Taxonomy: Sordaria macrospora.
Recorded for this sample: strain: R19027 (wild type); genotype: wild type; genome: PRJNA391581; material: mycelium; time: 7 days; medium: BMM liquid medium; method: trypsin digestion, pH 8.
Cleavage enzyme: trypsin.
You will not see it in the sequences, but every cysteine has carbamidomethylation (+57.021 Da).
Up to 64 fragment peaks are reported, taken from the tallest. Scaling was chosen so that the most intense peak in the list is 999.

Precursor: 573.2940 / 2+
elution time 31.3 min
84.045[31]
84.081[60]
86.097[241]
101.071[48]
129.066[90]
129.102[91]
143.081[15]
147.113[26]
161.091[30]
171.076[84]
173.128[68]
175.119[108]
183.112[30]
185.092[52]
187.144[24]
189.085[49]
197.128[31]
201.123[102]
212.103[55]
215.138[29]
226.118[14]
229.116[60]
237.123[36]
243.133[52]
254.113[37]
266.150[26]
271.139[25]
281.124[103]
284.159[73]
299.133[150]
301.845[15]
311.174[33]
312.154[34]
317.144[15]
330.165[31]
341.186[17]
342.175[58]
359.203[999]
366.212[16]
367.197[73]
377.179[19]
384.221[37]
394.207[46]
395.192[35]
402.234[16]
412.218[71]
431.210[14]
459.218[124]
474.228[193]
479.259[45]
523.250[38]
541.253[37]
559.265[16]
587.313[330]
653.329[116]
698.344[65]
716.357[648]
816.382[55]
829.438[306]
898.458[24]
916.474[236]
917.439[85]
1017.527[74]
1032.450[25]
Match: GATSLEIDPSR
Probability correct: 0.99
Modified residues: none
Molecular formula: C47H80N14O19
Backbone bonds with an ion: 8 of 10
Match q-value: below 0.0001
From protein: Uncharacterized protein (SMACR_01567, A0A8S9A1I9)
Residues: 183-193
Precursor neutral mass: 1144.573 Da
Residues whose order the peaks leave open: G1-A2, P9-S10
Peak labels:
84.05 immonium E-H2O
86.10 immonium L/I
101.07 a2+
129.07 b2+
161.09 TS-CO internal
171.08 TS-H2O internal
173.13 SL-CO internal
175.12 y1+
183.11 SL-H2O internal
185.09 PS internal
189.09 TS internal
201.12 SL internal
212.10 b3-H2O+
215.14 LE-CO internal
229.12 ID internal
243.13 LE internal
299.13 b4-H2O+
312.15 SLE-H2O internal
317.14 b4+
330.17 SLE internal
342.18 y3-NH3+
359.20 y3+
412.22 b5-H2O+
431.21 TSLE internal
474.23 y4+
541.25 b6-H2O+
559.27 b6+
587.31 y5+
698.34 y6-H2O+
716.36 y6+
829.44 y7+
898.46 y8-H2O+
916.47 y8+
1017.53 y9+